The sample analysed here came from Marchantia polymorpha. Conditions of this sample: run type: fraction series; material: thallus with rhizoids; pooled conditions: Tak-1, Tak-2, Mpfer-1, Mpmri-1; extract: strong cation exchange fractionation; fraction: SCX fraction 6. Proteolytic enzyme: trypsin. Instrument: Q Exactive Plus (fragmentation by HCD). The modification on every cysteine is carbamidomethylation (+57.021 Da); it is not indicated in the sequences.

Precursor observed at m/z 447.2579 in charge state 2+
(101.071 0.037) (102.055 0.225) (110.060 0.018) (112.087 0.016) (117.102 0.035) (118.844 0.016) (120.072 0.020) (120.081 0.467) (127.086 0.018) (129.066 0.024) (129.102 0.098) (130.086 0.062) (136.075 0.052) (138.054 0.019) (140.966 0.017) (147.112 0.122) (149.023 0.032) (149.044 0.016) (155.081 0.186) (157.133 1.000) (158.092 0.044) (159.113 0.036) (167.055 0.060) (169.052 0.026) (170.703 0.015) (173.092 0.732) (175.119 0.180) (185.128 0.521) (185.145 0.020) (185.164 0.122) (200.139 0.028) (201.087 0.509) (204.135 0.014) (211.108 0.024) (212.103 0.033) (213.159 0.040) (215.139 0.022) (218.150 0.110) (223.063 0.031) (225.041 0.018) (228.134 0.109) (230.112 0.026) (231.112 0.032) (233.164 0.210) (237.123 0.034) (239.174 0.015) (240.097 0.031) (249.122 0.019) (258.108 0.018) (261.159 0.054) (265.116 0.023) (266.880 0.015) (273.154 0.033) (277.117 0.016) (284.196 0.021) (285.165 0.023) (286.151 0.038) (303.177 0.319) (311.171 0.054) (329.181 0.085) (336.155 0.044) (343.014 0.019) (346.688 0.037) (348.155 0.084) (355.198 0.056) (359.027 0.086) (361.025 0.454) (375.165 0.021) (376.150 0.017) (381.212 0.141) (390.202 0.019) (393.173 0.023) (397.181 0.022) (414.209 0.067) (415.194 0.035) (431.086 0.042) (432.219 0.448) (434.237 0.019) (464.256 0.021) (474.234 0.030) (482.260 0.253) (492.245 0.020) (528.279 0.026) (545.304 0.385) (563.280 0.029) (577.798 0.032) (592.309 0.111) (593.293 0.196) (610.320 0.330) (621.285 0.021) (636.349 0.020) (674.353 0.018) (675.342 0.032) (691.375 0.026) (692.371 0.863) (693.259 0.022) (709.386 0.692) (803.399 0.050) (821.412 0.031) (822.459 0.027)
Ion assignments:
mz,ion
147.112,y1
218.150,y2
381.212,y3
482.260,y4
610.320,y5
709.386,y6
355.198,y6²⁺
185.128,b2
284.196,b3
129.102,y1-H2O
130.086,y1-NH3
200.139,y2-H2O
592.309,y5-H2O
593.293,y5-NH3
691.375,y6-H2O
346.688,y6-NH3²⁺
157.133,a2
185.164,int LV-CO
212.103,int QT-H2O
213.159,int LV
228.134,int VQ
230.112,int QT
237.123,int TY-CO
265.116,int TY
311.171,int VQT-H2O
329.181,int VQT
336.155,int TYA
375.165,int QTY-H2O
393.173,int QTY
492.245,int VQTY
101.071,imm. Q
136.075,imm. Y
Assignment: ALVQTYAK
Estimated confidence: very strong
Modifications: none
Elemental formula: C41H68N10O12
Theoretical neutral mass: 892.5018 Da
Mass error: -0.6 ppm
From protein: Peroxidase (AXG93_2956s1350, A0A176WD29)
Residues: 289-296
Precursor neutral mass: 892.501 Da
Likely also present: AEFIEQR/2 at m/z 446.73, with y1 175.119, b2 201.087, y2 303.177, b3 348.155, y3 432.219, y4 545.304, y5 692.371, y6 821.412